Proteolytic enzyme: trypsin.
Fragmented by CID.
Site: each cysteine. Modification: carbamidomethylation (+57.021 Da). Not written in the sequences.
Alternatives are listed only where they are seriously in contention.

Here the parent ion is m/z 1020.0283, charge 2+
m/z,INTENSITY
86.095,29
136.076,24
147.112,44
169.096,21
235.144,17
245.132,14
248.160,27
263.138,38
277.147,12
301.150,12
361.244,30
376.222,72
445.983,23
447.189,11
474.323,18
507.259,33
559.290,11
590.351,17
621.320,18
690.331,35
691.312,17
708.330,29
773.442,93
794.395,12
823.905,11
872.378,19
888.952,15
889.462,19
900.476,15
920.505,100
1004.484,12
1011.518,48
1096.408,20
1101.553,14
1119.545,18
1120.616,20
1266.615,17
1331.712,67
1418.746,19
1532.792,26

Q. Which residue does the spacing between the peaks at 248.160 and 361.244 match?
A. The match is leucine or isoleucine (L/I): gap 113.084, residue mass 113.084.

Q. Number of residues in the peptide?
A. Residue count: 18.

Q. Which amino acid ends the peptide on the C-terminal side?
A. Lysine, i.e. K.

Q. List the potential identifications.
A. VYLMNSPNTVFPSDIITK
Confidence in the match: 0.99

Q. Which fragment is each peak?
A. {"86.095": "imm L/I", "136.076": "imm Y", "147.112": "y(1)", "235.144": "a(2)", "245.132": "b(2)-H2O", "248.160": "y(2)", "263.138": "b(2)", "361.244": "y(3)", "376.222": "b(3)", "447.189": "int. FPSD", "474.323": "y(4)", "507.259": "b(4)", "690.331": "b(6)-H2O", "691.312": "b(6)-NH3", "708.330": "b(6)", "773.442": "y(7)", "823.905": "y(15)-NH3(2+)", "888.952": "y(16)(2+)", "889.462": "y(16)(2+) 13C", "920.505": "y(8)", "1011.518": "precursor-NH3(2+)", "1119.545": "b(10)", "1120.616": "y(10)", "1266.615": "b(11)", "1331.712": "y(12)", "1418.746": "y(13)", "1532.792": "y(14)"}

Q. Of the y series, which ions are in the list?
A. y1, y2, y3, y4, y7, y8, y10, y12, y13, y14 and y16.